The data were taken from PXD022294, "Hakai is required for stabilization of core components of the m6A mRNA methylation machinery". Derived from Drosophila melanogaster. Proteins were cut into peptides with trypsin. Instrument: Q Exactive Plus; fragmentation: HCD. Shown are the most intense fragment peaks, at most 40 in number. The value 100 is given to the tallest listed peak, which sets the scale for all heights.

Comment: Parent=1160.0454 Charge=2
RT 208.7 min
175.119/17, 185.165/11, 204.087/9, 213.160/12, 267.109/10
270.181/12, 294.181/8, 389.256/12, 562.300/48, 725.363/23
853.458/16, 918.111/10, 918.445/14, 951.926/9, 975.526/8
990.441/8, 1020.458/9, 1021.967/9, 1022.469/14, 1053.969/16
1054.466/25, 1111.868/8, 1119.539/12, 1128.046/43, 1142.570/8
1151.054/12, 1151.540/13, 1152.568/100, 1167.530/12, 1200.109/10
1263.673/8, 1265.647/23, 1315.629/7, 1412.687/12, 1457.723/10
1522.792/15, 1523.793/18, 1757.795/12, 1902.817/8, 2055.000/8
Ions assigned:
y2 +FK: 294.181
y5 +PNG: 562.300
y6 +Y: 725.363
y7 +K: 853.458
y10 +PSD: 1152.568
y11 +L: 1265.647
y12 +M[Oxidation]: 1412.687
y15++ +C[Nethylmaleimide]DF: 951.926
y17++ +GF: 1053.969
b2 +VL: 213.160
b3 +G: 270.181
b9: 1167.530
b14: 1757.795
y17-CH4SO++: 1021.967
b8-CH4SO: 990.441
a2: 185.165
precursor-CH4SO++: 1128.046
precursor-NH3++: 1151.540
y17-CH4SO++ 13C: 1022.469
y17++ 13C: 1054.466
Top candidate: VLGFC[Nethylmaleimide]DFM[Oxidation]LPSDKYPNGFK (prob. 0.99)
Modifications: N-ethylmaleimide on C5 and oxidation on M8 | Explained intensity: 67% | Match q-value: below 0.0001 | Observed mass: 2318.076 Da | Order not fixed by the main ion series: V1-L2, C5-F7, P10-D12, P15-G17, F18-K19